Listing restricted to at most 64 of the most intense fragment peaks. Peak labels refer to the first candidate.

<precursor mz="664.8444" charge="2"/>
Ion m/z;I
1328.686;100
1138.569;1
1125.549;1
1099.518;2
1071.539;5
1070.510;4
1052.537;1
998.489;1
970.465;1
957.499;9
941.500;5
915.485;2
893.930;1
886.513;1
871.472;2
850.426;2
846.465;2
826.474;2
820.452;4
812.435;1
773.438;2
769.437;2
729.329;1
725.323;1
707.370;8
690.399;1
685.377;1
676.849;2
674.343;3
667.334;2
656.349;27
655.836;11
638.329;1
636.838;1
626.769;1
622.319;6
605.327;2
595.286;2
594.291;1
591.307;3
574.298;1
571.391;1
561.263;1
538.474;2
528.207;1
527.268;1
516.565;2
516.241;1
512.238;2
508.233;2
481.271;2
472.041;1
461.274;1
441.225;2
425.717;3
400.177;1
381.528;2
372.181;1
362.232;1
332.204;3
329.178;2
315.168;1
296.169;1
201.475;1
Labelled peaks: 594.291 = y5 | 707.370 = y6 +L | 820.452 = y7 +L | 957.499 = y8 +H | 372.181 = b3 +[+42.0106]-SEL | 622.319 = b5 +HL | 850.426 = b7 +LD | 425.717 = b7^2 | 1125.549 = b9 +FQ | 315.168 = y3-NH3 | 655.836 = precursor-H2O^2 | 1328.686 = precursor
Best candidate: [+42.0106]-SELHLLDFQGK
Confidence: 0.70
Neutral mass: 1327.674 Da

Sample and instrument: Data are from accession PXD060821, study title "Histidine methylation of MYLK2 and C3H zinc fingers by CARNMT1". Species in the dataset: Caenorhabditis elegans and Homo sapiens. Acetone-precipitated or gel-excised proteins, reduced/alkylated, trypsin or Lys-C digested, ZipTip C18 cleanup; nanoElute C18 Aurora column, 30 min gradient, timsTOF Pro DDA top 10. Digestion was done with trypsin. Instrument: timsTOF Pro.